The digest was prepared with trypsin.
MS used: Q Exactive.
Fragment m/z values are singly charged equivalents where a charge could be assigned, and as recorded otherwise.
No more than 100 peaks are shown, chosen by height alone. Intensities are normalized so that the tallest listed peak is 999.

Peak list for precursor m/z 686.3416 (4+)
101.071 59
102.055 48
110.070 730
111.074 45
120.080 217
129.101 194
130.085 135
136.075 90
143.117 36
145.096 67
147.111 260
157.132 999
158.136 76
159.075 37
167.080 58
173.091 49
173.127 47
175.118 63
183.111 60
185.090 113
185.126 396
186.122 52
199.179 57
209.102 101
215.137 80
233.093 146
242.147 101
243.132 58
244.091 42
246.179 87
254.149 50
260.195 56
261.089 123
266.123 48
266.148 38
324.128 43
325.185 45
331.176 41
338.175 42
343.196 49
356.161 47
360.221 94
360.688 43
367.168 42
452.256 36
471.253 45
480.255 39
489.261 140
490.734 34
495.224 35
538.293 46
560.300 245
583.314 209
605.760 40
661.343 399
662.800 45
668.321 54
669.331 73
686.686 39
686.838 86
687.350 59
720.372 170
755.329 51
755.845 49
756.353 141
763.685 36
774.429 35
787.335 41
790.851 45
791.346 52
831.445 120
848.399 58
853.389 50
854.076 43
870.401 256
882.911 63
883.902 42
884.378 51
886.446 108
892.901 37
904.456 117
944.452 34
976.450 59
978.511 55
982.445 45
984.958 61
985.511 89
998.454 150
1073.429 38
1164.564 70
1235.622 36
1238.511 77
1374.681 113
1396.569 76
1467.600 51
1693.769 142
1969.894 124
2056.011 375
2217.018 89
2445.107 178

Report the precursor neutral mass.
2741.337 Da, obtained as 4 × (m/z − 1.00728).

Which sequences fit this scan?
ALISAAHQYESAQHADAFGITAENVK
Confidence: 99%

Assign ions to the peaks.
* 101.071 = Q immonium
* 102.055 = E immonium
* 110.070 = H immonium
* 111.074 = H immonium M+1
* 120.080 = F immonium
* 129.101 = y1-H2O
* 130.085 = y1-NH3
* 136.075 = Y immonium
* 145.096 = internal TA-CO
* 147.111 = y1
* 157.132 = a2
* 158.136 = a2 M+1
* 159.075 = internal SA
* 173.091 = internal TA
* 185.126 = b2
* 209.102 = internal AH
* 215.137 = internal IT
* 244.091 = internal EN
* 246.179 = y2
* 266.123 = internal HQ
* 324.128 = internal HAD
* 331.176 = y6++
* 343.196 = y3-NH3
* 360.221 = y3
* 367.168 = internal SAAH
* 471.253 = y4-H2O
* 489.261 = y4
* 560.300 = y5
* 661.343 = y6
* 774.429 = y7
* 831.445 = y8
* 882.911 = b17++
* 976.450 = b19-NH3++
* 978.511 = y9
* 984.958 = b19++
* 1164.564 = y11
* 1235.622 = y12
* 1693.769 = b16
* 2445.107 = y23